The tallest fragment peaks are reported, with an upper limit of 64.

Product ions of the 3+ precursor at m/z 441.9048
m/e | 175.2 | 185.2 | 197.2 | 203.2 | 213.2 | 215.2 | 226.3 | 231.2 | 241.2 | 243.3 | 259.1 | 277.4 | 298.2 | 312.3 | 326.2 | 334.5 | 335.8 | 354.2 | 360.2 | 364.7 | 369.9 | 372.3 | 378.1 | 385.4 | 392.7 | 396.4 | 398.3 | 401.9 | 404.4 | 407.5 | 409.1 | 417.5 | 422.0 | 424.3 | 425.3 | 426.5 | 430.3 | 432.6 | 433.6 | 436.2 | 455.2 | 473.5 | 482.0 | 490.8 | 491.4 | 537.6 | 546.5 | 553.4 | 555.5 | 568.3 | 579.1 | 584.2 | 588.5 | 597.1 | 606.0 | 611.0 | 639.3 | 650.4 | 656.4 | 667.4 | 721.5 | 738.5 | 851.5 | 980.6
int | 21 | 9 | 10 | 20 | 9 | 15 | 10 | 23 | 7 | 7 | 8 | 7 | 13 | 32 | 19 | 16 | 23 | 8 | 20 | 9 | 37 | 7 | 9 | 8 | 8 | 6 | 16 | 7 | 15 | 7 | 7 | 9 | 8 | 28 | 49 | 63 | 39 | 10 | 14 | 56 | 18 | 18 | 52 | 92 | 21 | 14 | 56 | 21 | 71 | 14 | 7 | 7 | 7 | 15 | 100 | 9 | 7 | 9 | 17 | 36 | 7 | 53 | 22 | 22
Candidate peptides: {"[Acetyl]-ATEELANKLHR": "99%"}
Modified residues: acetylation on the N-terminus
Formula: C56H94N18O19
Error: -1.3 ppm
Bond coverage: 10 of 10
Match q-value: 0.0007
Protein: EF-hand domain-containing protein D2 isoform X1 (EFHD2, A0A6J0SPJ4)
Location: 2-12
Residues whose order the peaks leave open: none
Peak assignments: {"y1": 175.2, "b2-H2O": 197.2, "y3++": 213.2, "b2": 215.2, "y4++": 277.4, "y2": 312.3, "b3-H2O": 326.2, "y5++": 334.5, "y6++": 369.9, "y10+++": 404.4, "y3": 425.3, "y7++": 426.5, "prec-H2O+++": 436.2, "b4-H2O": 455.2, "y8++": 490.8, "y4": 553.4, "y9++": 555.5, "b5-H2O": 568.3, "y10++": 606.0, "b6-H2O": 639.3, "y5-NH3": 650.4, "y5": 667.4, "y6-NH3": 721.5, "y6": 738.5, "y7": 851.5, "y8": 980.6}

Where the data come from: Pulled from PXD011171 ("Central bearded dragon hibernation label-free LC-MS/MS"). Organism of origin: Pogona vitticeps. The digest was prepared with trypsin. Acquisition instrument: Orbitrap Fusion Lumos. Fragment tolerance: 0.5 m/z.